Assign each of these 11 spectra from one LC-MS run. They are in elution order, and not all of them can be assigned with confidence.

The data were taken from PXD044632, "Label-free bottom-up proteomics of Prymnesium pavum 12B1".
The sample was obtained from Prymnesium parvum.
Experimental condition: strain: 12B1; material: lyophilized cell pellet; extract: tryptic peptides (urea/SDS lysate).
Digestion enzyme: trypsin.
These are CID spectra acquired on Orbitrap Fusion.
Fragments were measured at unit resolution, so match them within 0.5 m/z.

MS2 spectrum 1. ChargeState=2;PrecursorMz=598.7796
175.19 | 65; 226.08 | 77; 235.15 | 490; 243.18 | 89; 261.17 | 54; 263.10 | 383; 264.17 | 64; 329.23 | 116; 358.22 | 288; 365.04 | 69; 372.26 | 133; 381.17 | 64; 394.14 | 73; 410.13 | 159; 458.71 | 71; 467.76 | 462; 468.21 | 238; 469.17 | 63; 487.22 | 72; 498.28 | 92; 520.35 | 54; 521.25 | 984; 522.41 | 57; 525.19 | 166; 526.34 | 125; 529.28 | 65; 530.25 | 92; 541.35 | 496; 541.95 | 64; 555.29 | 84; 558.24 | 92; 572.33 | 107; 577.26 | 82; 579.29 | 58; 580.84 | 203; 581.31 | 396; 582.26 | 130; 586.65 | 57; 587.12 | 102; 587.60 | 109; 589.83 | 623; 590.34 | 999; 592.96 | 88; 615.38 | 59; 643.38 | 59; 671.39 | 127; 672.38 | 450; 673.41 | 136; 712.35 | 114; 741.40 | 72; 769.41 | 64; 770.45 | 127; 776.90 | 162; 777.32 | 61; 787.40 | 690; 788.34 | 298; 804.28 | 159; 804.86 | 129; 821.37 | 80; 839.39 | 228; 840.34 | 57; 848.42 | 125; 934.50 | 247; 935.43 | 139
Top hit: DFFN(+0.98)GKEPNK
Match confidence: secure
Modifications: deamidation on N4
Backbone bonds with an ion: 8 of 9
Annotation:
235.15 a2
243.18 y2-18
261.17 y2
263.10 b2
358.22 y3
394.14 y7^2
410.13 b3
458.71 y8-18^2
467.76 y8^2
487.22 y4
525.19 b4
541.35 y9^2
589.83 parent-18^2
615.38 y5
672.38 y6
673.41 y6+i
769.41 y7-18
787.40 y7
788.34 y7+i
821.37 b7-18
839.39 b7
840.34 b7+i
934.50 y8
935.43 y8+i

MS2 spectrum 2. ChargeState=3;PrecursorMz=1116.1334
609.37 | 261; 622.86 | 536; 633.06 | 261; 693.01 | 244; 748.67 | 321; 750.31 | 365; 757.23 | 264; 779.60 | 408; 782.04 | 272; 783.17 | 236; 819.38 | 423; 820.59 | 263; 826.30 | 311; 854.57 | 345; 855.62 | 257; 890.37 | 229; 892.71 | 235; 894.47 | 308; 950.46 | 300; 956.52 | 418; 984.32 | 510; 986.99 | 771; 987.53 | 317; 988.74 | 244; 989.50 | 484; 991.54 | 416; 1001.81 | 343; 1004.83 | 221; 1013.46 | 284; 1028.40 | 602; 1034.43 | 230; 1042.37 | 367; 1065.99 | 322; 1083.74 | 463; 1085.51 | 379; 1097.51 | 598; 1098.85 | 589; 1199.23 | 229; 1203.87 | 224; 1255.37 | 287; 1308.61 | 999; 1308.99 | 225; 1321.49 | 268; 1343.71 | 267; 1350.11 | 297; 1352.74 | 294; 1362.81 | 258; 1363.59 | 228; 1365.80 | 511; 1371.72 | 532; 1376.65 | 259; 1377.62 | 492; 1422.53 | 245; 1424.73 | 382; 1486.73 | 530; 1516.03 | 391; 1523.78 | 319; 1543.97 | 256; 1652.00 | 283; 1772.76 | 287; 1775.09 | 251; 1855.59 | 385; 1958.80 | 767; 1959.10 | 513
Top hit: EDAGEEVGNAQKEEEEEEEEEHAEEITTR with an M+1 precursor
Match confidence: probable
Modifications: none
Backbone bonds with an ion: 9 of 28
Annotation:
819.38 y7
956.52 y8
1001.81 b18^2
1034.43 y27^3
1085.51 y9
1255.37 b22-18^2 or b22-17^2
1308.61 y22^2
1343.71 y11
1422.53 y24^2
1486.73 b14
1516.03 y26^2

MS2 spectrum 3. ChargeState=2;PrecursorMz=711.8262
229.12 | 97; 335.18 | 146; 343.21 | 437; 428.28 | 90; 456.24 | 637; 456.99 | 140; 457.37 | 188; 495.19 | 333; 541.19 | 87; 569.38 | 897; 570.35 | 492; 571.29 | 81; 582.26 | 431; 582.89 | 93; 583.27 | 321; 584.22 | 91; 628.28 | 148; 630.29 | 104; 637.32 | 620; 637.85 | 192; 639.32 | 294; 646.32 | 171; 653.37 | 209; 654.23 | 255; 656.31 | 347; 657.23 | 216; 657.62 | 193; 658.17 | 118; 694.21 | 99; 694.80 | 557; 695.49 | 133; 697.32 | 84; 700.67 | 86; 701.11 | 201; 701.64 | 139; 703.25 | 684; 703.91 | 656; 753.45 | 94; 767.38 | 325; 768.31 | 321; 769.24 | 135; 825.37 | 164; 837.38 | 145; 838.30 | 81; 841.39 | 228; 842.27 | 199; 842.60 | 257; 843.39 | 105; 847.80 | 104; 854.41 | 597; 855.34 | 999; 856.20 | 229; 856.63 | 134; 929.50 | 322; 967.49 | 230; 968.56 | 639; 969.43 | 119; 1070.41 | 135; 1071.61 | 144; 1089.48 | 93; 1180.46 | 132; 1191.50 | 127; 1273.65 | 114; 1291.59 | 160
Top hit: DINILSNASC(+57.02)TTN
Match confidence: secure
Modifications: carbamidomethylation on C10
Backbone bonds with an ion: 9 of 12
Annotation:
229.12 b2
335.18 y3
343.21 b3
428.28 a4
456.24 b4
495.19 y4
569.38 b5
582.26 y5
639.32 b6-17
653.37 y6
656.31 b6
703.25 parent-18^2
753.45 b7-17
767.38 y7
837.38 y8-17
838.30 y8-17+i
841.39 b8
854.41 y8
967.49 y9
1071.61 b10-17
1273.65 b12-17

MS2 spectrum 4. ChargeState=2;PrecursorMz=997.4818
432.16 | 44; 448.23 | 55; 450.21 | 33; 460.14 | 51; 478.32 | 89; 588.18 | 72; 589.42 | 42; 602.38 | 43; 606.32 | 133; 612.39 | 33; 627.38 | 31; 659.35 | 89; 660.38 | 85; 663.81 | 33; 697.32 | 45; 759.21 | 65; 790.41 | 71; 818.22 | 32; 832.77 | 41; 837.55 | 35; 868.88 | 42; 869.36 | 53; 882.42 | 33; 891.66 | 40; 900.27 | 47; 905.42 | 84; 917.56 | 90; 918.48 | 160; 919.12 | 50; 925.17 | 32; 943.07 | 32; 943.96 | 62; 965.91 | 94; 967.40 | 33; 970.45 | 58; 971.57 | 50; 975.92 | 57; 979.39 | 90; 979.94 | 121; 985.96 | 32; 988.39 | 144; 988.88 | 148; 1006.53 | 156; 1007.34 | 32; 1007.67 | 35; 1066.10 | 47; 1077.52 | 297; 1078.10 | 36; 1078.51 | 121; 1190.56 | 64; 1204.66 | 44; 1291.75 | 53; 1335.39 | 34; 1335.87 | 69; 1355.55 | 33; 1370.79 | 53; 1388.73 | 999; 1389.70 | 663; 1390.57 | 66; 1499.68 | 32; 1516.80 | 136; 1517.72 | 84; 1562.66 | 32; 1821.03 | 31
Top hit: SAVGYQPTLATDMGGLQER
Match confidence: secure
Modifications: none
Backbone bonds with an ion: 13 of 18
Annotation:
432.16 y3
450.21 a5
460.14 b5-18
478.32 b5
588.18 b6-18
602.38 y5
606.32 b6
659.35 y6
790.41 y7
868.88 y16^2
905.42 y8
917.56 b9
918.48 y17^2
970.45 b10-18
1006.53 y9
1007.34 y9+i
1077.52 y10
1190.56 y11
1204.66 b12
1291.75 y12
1370.79 y13-18
1388.73 y13
1389.70 y13+i
1499.68 y14-17
1516.80 y14
1517.72 y14+i
1562.66 b16

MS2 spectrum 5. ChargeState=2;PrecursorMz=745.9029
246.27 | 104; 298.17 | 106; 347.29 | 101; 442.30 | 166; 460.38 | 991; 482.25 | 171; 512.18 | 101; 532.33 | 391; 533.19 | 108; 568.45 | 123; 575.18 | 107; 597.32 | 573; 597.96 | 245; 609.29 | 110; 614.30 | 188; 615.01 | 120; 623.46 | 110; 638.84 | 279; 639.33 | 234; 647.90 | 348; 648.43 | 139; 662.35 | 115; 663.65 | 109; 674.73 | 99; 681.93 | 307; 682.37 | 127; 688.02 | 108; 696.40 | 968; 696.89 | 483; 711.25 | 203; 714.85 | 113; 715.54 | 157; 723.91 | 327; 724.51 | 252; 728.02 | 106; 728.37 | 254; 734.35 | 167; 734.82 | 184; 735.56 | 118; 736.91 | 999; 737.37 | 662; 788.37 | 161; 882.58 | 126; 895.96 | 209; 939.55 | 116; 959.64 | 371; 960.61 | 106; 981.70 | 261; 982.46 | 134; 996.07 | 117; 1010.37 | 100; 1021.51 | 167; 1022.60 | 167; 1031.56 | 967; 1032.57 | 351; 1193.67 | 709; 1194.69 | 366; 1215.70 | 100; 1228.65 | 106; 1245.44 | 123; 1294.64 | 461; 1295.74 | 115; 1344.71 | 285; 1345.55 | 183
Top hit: unidentified

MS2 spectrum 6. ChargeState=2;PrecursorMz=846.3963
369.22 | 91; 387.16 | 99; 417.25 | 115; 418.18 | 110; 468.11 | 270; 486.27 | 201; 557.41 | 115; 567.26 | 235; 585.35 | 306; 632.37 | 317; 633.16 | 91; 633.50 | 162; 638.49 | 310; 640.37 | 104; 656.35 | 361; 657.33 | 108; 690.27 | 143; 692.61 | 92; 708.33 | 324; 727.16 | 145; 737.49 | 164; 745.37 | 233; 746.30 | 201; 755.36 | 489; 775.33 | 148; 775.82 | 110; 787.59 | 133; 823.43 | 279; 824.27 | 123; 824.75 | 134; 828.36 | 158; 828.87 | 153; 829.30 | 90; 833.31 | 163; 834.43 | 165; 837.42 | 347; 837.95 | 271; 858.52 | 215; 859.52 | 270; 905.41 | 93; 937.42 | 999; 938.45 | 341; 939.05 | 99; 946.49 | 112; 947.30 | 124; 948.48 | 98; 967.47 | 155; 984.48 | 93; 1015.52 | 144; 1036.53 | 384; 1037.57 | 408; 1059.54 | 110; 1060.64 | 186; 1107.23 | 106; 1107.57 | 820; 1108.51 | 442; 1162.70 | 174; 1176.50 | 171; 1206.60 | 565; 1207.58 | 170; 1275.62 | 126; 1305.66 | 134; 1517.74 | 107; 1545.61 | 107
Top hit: EGAEVVAVNDPFCDVK
Match confidence: secure
Modifications: none
Backbone bonds with an ion: 7 of 15
Annotation:
369.22 b4-18
387.16 b4
486.27 b5
557.41 a6
567.26 b6-18
585.35 b6
656.35 b7
657.33 b7+i
708.33 y6
737.49 b8-18
755.36 b8
823.43 y7
824.27 y7+i
837.42 parent-18^2
937.42 y8
938.45 y8+i
967.47 b10-17
984.48 b10
1036.53 y9
1107.57 y10
1108.51 y10+i
1206.60 y11
1207.58 y11+i
1305.66 y12
1517.74 a15

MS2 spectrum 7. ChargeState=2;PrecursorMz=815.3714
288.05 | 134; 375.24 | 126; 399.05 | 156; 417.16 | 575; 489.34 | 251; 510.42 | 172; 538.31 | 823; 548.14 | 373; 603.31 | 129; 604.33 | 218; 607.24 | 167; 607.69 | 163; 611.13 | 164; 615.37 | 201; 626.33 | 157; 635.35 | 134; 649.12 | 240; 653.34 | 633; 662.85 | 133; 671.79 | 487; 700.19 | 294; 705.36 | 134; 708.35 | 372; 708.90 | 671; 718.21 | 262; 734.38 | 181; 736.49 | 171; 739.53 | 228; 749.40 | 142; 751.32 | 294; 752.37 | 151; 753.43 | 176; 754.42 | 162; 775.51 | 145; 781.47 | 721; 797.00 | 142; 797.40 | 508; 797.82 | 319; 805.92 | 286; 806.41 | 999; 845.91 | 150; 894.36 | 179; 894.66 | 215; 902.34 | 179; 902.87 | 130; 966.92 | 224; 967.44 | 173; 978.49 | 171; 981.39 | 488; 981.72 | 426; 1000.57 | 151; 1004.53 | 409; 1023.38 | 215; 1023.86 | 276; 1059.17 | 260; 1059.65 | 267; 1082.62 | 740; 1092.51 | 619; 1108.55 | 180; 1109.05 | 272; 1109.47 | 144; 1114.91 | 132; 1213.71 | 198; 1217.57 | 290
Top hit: (+27.99)-SGDEMTSLKDYISR
Match confidence: probable
Modifications: formylation on the N-terminus
Backbone bonds with an ion: 9 of 13
Annotation:
288.05 b3
375.24 y3
399.05 b4-18
417.16 b4
538.31 y4
548.14 b5
635.35 y5-18
649.12 b6
653.34 y5
671.79 y11^2
718.21 b7-18
781.47 y6
806.41 parent-18^2
894.66 y7
981.39 y8
1082.62 y9
1092.51 b10
1213.71 y10

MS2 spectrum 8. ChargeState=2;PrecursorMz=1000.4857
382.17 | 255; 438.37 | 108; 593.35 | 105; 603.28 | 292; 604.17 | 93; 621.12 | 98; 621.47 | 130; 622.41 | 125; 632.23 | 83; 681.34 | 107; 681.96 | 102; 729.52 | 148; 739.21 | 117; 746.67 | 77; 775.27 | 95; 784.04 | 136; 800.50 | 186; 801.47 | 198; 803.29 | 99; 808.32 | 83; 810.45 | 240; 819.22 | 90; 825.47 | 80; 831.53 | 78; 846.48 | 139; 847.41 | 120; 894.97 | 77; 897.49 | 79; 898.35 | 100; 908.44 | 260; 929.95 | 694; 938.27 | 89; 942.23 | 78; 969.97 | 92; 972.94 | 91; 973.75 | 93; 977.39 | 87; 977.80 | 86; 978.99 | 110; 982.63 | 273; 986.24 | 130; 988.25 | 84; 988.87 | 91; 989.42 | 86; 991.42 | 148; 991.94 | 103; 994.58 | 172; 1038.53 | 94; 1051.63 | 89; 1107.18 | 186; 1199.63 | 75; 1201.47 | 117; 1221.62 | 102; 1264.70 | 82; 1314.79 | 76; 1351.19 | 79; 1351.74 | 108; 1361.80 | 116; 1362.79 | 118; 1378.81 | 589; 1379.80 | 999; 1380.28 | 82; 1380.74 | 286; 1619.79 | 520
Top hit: GEM(+15.99)TWPWTPPAPPPPPPK with an M+1 precursor
Match confidence: favoured
Alternatives: GEMTW(+15.99)PWTPPAPPPPPPK with an M+1 precursor (outside chance)
Annotation, assuming the first:
438.37 y4
593.35 a5
603.28 b5-18
604.17 b5-18+i
729.52 y7
800.50 y8
897.49 y9
977.39 a8
994.58 y10
1199.63 b10
1264.70 y12-17
1361.80 y13-17
1362.79 y13-17+i
1378.81 y13

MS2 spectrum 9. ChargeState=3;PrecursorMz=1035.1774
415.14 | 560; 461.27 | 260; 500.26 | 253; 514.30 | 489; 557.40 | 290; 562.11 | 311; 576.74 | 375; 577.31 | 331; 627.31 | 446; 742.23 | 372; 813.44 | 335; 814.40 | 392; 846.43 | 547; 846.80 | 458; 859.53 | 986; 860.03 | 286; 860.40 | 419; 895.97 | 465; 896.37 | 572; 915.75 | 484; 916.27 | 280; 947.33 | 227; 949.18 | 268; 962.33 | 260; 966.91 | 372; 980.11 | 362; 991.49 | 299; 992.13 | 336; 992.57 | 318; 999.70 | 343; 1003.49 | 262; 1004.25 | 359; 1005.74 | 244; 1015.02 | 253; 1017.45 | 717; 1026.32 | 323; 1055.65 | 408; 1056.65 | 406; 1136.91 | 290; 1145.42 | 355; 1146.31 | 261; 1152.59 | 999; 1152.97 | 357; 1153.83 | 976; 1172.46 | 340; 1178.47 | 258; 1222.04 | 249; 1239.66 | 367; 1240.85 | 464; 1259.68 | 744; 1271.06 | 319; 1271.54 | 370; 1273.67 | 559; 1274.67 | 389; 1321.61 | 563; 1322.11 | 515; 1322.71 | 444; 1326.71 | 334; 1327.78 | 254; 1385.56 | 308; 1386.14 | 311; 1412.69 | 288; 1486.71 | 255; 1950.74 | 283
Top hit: AGGFGAGGGGAAGDAAKPFVC(+57.02)SSPPEEILTVVR with an M+1 precursor
Match confidence: probable
Modifications: carbamidomethylation on C21
Backbone bonds with an ion: 14 of 32
Annotation:
461.27 b6
500.26 b7-18
557.40 b8-18
813.44 b12-18
915.75 y16^2
992.57 y31^3
1003.49 b14
1015.02 y18^2
1055.65 y9
1136.91 y21^2
1145.42 b16
1146.31 b16+i
1152.59 y10
1172.46 y22^2
1239.66 y11
1273.67 b17
1274.67 b17+i
1321.61 y27^2
1326.71 y12
1327.78 y12+i
1386.14 y29^2
1486.71 y13
1950.74 b23

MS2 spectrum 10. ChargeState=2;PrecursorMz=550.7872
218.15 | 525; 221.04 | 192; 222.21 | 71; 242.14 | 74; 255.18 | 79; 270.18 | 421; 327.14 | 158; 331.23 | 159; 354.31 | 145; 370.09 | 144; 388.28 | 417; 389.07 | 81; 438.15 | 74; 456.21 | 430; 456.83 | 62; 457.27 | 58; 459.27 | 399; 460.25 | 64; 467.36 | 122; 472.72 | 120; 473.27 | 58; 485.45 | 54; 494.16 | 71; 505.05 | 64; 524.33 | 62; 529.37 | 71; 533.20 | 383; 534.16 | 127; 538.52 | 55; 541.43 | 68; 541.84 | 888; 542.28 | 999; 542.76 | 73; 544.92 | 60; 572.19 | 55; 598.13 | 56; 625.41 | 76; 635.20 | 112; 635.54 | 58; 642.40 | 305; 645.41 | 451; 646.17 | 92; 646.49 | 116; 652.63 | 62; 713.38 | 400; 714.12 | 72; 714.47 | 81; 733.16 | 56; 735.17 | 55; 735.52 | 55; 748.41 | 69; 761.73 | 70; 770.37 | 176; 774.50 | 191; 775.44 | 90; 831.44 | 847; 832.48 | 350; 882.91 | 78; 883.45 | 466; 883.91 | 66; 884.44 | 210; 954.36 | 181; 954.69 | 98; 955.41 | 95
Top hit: (+27.99)-QLGEWAGLAK
Match confidence: probable
Modifications: formylation on the N-terminus
Backbone bonds with an ion: 9 of 9
Annotation:
218.15 y2
242.14 a2
270.18 b2
327.14 b3
331.23 y3
388.28 y4
438.15 b4-18
456.21 b4
459.27 y5
460.25 y5+i
472.72 y9^2
542.28 parent-18^2
642.40 b5
645.41 y6
713.38 b6
770.37 b7
774.50 y7
775.44 y7+i
831.44 y8
832.48 y8+i
883.45 b8
954.36 b9

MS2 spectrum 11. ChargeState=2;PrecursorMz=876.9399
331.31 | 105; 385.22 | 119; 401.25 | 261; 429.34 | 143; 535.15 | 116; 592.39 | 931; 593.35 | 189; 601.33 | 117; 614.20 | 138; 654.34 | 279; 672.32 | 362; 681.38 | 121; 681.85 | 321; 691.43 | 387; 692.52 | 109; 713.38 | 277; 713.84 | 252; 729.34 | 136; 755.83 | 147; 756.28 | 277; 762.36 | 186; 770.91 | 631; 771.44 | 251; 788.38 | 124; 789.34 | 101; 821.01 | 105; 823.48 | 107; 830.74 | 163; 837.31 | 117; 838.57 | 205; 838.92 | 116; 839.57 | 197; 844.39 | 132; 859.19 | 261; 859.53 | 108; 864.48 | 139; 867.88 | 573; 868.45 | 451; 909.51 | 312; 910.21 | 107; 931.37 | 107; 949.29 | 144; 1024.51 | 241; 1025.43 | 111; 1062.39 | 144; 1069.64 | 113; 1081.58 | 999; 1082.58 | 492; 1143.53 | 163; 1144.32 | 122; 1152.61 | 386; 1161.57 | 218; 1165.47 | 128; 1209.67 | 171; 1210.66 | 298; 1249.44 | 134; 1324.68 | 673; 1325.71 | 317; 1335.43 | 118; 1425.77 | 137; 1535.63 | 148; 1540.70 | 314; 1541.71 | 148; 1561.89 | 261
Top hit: LVDTN(+0.98)GAGDAFVGGFLAK
Match confidence: probable
Modifications: deamidation on N5
Backbone bonds with an ion: 13 of 17
Annotation:
331.31 y3
401.25 a4
429.34 b4
592.39 y6
593.35 y6+i
601.33 b6
654.34 b7-18
672.32 b7
691.43 y7
692.52 y7+i
713.38 y15^2
729.34 b8
770.91 y16^2
838.57 y8
844.39 b9
867.88 parent-18^2
909.51 y9
1024.51 y10
1025.43 y10+i
1062.39 b11
1081.58 y11
1082.58 y11+i
1143.53 b12-18
1152.61 y12
1161.57 b12
1209.67 y13
1324.68 y14
1325.71 y14+i
1425.77 y15
1535.63 b16
1540.70 y16
1541.71 y16+i